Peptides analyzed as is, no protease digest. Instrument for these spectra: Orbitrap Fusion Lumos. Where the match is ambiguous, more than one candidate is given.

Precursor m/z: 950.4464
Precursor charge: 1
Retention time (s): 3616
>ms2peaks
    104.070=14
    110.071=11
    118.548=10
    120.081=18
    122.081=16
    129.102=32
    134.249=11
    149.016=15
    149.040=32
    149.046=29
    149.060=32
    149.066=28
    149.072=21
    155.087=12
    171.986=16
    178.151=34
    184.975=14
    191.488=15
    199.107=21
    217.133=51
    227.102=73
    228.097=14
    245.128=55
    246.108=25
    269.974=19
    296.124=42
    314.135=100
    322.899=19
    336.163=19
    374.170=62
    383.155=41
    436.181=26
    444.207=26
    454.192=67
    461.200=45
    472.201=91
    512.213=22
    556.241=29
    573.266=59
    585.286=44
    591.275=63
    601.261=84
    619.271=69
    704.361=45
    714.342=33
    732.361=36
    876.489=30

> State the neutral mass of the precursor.
The expression (m/z − 1.00728) × 1 evaluates to 949.439 Da.

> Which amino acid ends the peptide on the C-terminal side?
Alanine [A].

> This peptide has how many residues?
Residues: 9.

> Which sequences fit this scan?
FPESSAIEA (probable, 95%)

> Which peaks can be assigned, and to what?
120.081 -> imm F, 217.133 -> a2, 228.097 -> int(SSA-H2O), 245.128 -> b2, 246.108 -> int(SSA), 296.124 -> int(PES-H2O), 314.135 -> int(PES), 374.170 -> b3, 461.200 -> b4, 472.201 -> int(PESSA), 585.286 -> int(PESSAI), 591.275 -> a6, 601.261 -> b6-H2O, 619.271 -> b6, 704.361 -> a7, 714.342 -> b7-H2O, 732.361 -> b7

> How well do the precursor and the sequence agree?
Calculated m/z 950.4466 implies an error of -0.2 ppm.

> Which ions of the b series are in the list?
b2, b3, b4, b6 and b7.

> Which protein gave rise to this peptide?
Protein SON (SON, P18583), residues 328 to 336.

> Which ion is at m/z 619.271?
The m/z 619.271 peak is b6, meaning the first 6 residues (FPESSA), charge 1+.